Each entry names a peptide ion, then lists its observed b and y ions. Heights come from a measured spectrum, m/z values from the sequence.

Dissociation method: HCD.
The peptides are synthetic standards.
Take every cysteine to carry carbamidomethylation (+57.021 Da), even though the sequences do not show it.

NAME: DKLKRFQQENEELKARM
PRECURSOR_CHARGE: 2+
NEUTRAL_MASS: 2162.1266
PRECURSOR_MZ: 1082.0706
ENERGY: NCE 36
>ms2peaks
MZ 244.129; h 27; label b2
MZ 306.159; h 15; label y2
MZ 357.213; h 26; label b3
MZ 377.197; h 16; label y3
MZ 505.292; h 17; label y4
MZ 618.376; h 31; label y5
MZ 641.409; h 13; label b5
MZ 644.344; h 8; label b10++
MZ 708.865; h 8; label b11++
MZ 747.418; h 28; label y6
MZ 773.386; h 25; label b12++
MZ 788.478; h 8; label b6
MZ 829.928; h 20; label b13++
MZ 876.461; h 8; label y7
MZ 960.510; h 9; label y15++
MZ 990.504; h 15; label y8
MZ 1007.545; h 26; label b16++
MZ 1024.557; h 100; label y16++

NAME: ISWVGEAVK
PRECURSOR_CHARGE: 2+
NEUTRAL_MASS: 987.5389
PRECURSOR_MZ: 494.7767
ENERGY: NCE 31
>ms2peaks
MZ 147.113; h 9; label y1
MZ 201.123; h 26; label b2
MZ 246.181; h 8; label y2
MZ 317.218; h 12; label y3
MZ 387.203; h 5; label b3
MZ 394.719; h 4; label y7++
MZ 438.235; h 1; label y8++
MZ 446.261; h 4; label y4
MZ 503.282; h 70; label y5
MZ 602.351; h 62; label y6
MZ 788.430; h 75; label y7
MZ 875.462; h 100; label y8

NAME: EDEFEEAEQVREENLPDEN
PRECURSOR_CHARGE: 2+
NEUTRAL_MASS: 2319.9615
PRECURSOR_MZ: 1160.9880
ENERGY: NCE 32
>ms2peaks
MZ 133.061; h 4; label y1
MZ 245.077; h 23; label b2
MZ 262.103; h 10; label y2
MZ 374.119; h 16; label b3
MZ 377.130; h 8; label y3
MZ 474.183; h 100; label y4
MZ 521.188; h 5; label b4
MZ 587.267; h 11; label y5
MZ 650.230; h 7; label b5
MZ 779.273; h 3; label b6
MZ 850.310; h 4; label b7
MZ 1115.496; h 25; label y9
MZ 1214.565; h 12; label y10
MZ 1342.623; h 10; label y11
MZ 1362.581; h 4; label b11
MZ 1471.666; h 10; label y12
MZ 1542.703; h 9; label y13
MZ 1620.666; h 5; label b13
MZ 1671.746; h 4; label y14
MZ 1734.709; h 13; label b14
MZ 1847.793; h 15; label b15

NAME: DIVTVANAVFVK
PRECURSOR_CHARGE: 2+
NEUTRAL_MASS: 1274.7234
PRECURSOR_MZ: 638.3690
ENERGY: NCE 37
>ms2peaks
MZ 147.113; h 16; label y1
MZ 229.118; h 100; label b2
MZ 246.181; h 13; label y2
MZ 328.187; h 16; label b3
MZ 393.250; h 39; label y3
MZ 429.234; h 9; label b4
MZ 492.318; h 15; label y4
MZ 528.303; h 3; label b5
MZ 563.355; h 8; label y5
MZ 677.398; h 13; label y6
MZ 748.435; h 33; label y7
MZ 784.420; h 2; label b8
MZ 847.504; h 16; label y8
MZ 948.551; h 21; label y9
MZ 1047.620; h 6; label y10

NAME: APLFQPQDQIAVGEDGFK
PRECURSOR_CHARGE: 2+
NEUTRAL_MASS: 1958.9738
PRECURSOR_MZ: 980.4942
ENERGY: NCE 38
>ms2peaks
MZ 147.113; h 23; label y1
MZ 169.097; h 99; label b2
MZ 282.181; h 81; label b3
MZ 294.181; h 15; label y2
MZ 351.203; h 57; label y3
MZ 429.250; h 40; label b4
MZ 466.230; h 34; label y4
MZ 557.308; h 26; label b5
MZ 595.272; h 12; label y5
MZ 652.294; h 100; label y6
MZ 702.344; h 4; label y13++
MZ 751.362; h 49; label y7
MZ 822.399; h 80; label y8
MZ 935.483; h 20; label y9
MZ 1025.505; h 2; label b9
MZ 1063.542; h 12; label y10
MZ 1178.569; h 15; label y11
MZ 1306.627; h 4; label y12
MZ 1403.680; h 37; label y13

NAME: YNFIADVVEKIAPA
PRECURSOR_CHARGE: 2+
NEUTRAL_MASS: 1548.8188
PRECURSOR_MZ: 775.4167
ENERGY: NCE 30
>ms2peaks
MZ 187.108; h 100; label y2
MZ 258.145; h 13; label y3
MZ 278.114; h 45; label b2
MZ 371.229; h 2; label y4
MZ 425.182; h 31; label b3
MZ 499.324; h 5; label y5
MZ 538.266; h 5; label b4
MZ 724.330; h 3; label b6
MZ 727.435; h 6; label y7
MZ 823.398; h 6; label b7
MZ 922.467; h 5; label b8
MZ 1012.567; h 9; label y10
MZ 1051.510; h 4; label b9
MZ 1179.604; h 4; label b10
MZ 1292.688; h 8; label b11
MZ 1363.726; h 19; label b12